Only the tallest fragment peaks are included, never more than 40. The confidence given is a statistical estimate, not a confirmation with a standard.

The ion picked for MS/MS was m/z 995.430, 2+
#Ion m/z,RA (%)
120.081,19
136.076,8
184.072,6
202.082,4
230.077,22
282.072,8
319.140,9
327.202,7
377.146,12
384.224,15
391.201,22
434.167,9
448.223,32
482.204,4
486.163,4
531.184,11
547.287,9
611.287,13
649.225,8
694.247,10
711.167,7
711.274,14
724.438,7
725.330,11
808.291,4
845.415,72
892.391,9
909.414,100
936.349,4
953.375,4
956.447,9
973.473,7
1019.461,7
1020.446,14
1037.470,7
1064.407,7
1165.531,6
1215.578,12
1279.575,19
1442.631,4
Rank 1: NDFGNYNQQPSNYGPM[+15.9949]K 99%
Explained intensity: 91%; Protein: Heterogeneous nuclear ribonucleoproteins A2/B1 (HNRNPA2B1, P22626); Protein's organism: Homo sapiens; Observed mass: 1988.845 Da
Ions assigned: 120.08 is immonium F, 136.08 is immonium Y, 202.08 is a2, 230.08 is b2, 319.14 is int FGN, 327.20 is y3-CH4SO, 377.15 is b3, 384.22 is y4-CH4SO, 391.20 is y3, 434.17 is b4, 448.22 is y4, 482.20 is int FGNY, 531.18 is b5-NH3, 547.29 is y5-CH4SO, 611.29 is y5, 694.25 is b6-NH3, 711.27 is b6, 725.33 is y6, 808.29 is b7-NH3, 845.42 is y8-CH4SO, 892.39 is y8-NH3, 909.41 is y8, 936.35 is b8-NH3, 953.38 is b8, 973.47 is y9-CH4SO, 1019.46 is y9-H2O, 1020.45 is y9-NH3, 1037.47 is y9, 1064.41 is b9-NH3, 1165.53 is y10, 1215.58 is y11-CH4SO, 1279.58 is y11, 1442.63 is y12

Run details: Biological source: Homo sapiens. Fragmented by HCD.